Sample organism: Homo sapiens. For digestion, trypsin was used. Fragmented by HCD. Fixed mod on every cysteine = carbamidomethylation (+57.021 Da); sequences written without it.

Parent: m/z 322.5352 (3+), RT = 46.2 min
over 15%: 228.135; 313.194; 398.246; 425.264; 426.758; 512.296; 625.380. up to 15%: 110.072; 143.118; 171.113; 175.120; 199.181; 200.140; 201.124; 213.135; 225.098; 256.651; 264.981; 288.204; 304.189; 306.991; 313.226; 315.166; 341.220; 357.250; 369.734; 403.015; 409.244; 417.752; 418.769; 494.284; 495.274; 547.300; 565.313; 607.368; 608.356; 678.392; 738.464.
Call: LGGLLSHLR
Estimated confidence: 0.99
Could also be: -
PTMs: none
Mass error: +2.0 ppm
Intensity explained: 97%
Protein match: E3 ubiquitin-protein ligase RNF123 (RNF123, Q5XPI4)
Species: Homo sapiens
Measured neutral mass: 964.584 Da
Fragment matches: 175.12 -> y1; 288.20 -> y2; 425.26 -> y3; 213.14 -> y3(2+); 512.30 -> y4; 256.65 -> y4(2+); 625.38 -> y5; 313.19 -> y5(2+); 738.46 -> y6; 369.73 -> y6(2+); 398.25 -> y7(2+); 426.76 -> y8(2+); 171.11 -> b2; 228.14 -> b3; 341.22 -> b4; 678.39 -> b7; 494.28 -> y4-H2O; 495.27 -> y4-NH3; 607.37 -> y5-H2O; 608.36 -> y5-NH3; 304.19 -> y5-H2O(2+); 417.75 -> y8-H2O(2+); 143.12 -> a2; 200.14 -> a3; 313.23 -> a4; 201.12 -> internal LS; 225.10 -> internal SH; 110.07 -> imm(H)